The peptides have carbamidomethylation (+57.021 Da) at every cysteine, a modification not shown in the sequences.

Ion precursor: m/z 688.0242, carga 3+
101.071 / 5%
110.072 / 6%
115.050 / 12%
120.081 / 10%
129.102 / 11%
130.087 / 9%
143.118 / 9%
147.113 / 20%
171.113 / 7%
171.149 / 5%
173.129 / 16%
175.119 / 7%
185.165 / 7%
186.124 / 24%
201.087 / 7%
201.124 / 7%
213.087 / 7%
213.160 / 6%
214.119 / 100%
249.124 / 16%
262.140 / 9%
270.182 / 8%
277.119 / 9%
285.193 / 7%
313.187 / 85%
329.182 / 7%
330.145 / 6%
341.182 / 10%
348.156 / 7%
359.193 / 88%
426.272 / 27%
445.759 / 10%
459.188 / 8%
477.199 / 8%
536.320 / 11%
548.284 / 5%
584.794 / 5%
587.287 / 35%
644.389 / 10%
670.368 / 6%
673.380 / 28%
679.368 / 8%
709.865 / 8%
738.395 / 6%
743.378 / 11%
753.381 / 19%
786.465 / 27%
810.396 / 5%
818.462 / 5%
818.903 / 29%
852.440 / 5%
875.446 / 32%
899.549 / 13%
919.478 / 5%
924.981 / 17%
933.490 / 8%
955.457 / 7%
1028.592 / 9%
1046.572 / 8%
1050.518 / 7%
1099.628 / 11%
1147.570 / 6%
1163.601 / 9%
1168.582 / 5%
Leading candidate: (+43.01)-AVVLMSHLGRPDGVPMPDK (firm)
PTMs: carbamylation on the N-terminus
Calculated mass: 2061.0500 Da
Intensity explained: 67%
Protein: Phosphoglycerate kinase 2 (PGK2, P07205)
Taxon: Homo sapiens
Observed mass: 2061.051 Da
Stretches of unproven order: H7-L8, G9-R10, P11-D12, G13-V14, P15-M16
Identified fragments: 147.113 = y1, 262.140 = y2, 359.193 = y3, 587.287 = y5, 743.378 = y7, 955.457 = y9, 1168.582 = y11, 584.794 = y11^2, 709.865 = y13^2, 753.381 = y14^2, 818.903 = y15^2, 875.446 = y16^2, 924.981 = y17^2, 115.050 = b1, 214.119 = b2, 313.187 = b3, 426.272 = b4, 738.395 = b14^2, 852.440 = b16^2, 129.102 = y1-H2O, 130.087 = y1-NH3, 341.182 = y3-H2O, 810.396 = y15-NH3^2, 186.124 = a2, 285.193 = a3, 143.118 = int LG-CO, 171.113 = int LG, 185.165 = int VL-CO, 213.087 = int PD, 213.160 = int VL, 110.072 = H immonium

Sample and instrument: Material from Homo sapiens was analysed. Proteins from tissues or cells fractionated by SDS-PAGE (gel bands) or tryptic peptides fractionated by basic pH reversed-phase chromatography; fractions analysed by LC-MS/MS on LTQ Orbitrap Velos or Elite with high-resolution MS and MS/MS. Sample conditions: clinical group: histologically normal; time: adult; material: monocytes; extract: basic reversed-phase peptide fractionation; method: basic reversed-phase fractionation, LTQ Orbitrap Velos; fraction: 01. The digesting enzyme was trypsin. Precursor fragmentation: HCD.